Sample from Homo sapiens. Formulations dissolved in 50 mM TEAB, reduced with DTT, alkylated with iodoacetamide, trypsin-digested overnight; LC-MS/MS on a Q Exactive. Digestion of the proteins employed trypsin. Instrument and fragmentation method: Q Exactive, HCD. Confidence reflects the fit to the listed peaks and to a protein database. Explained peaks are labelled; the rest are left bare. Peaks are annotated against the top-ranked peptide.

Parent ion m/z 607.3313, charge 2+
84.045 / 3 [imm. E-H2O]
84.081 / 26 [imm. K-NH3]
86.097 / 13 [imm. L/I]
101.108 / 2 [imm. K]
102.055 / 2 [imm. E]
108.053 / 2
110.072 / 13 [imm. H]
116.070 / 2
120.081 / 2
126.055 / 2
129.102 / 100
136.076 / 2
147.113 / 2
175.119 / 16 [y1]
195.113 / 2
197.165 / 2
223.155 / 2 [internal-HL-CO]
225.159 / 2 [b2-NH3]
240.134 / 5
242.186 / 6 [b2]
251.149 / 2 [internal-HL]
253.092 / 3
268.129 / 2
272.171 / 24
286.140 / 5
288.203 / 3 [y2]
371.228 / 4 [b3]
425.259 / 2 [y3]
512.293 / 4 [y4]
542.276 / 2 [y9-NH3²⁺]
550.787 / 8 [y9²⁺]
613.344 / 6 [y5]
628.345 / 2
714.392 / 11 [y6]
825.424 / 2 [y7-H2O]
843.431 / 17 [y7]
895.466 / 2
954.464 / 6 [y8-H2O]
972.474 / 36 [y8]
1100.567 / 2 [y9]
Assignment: IKEETTSHLR
Certainty: near certain, 99%
Not ruled out: none found
PTMs: none | Matched intensity: 55% | Backbone bonds with an ion: 9 of 9